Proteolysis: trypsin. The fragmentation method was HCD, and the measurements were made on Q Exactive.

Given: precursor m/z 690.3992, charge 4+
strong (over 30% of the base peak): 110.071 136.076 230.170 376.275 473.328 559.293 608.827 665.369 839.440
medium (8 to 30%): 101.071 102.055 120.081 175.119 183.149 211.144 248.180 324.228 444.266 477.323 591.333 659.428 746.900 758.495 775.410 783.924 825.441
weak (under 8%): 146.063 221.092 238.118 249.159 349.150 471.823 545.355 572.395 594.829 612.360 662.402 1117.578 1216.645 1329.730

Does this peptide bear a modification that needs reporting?
Yes, record a TMT 6/10/11-plex tag on the N-terminus and a TMT 6/10/11-plex tag on K23.

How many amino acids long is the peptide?
23 residues.

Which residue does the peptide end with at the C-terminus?
Lysine, i.e. K.

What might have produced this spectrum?
[+229.1629]-SRPSSASSGAVLYGQPLLVSVPK[+229.1629]
Est. probability: 99%

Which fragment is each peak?
101.071 immonium Q; 136.076 immonium Y; 183.149 int(PL-CO); 211.144 int(PL); 221.092 int(YG); 230.170 tag ion; 324.228 int(PLL); 349.150 int(YGQ); 376.275 y1+; 473.328 y2+; 559.293 b10++; 572.395 y3+; 608.827 b11++; 659.428 y4+; 665.369 b12++; 746.900 b13++; 758.495 y5+; 775.410 b14++; 839.440 b15++; 1117.578 b10+; 1216.645 b11+; 1329.730 b12+

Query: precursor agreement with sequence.
Computed m/z 690.4021, giving -4.3 ppm error.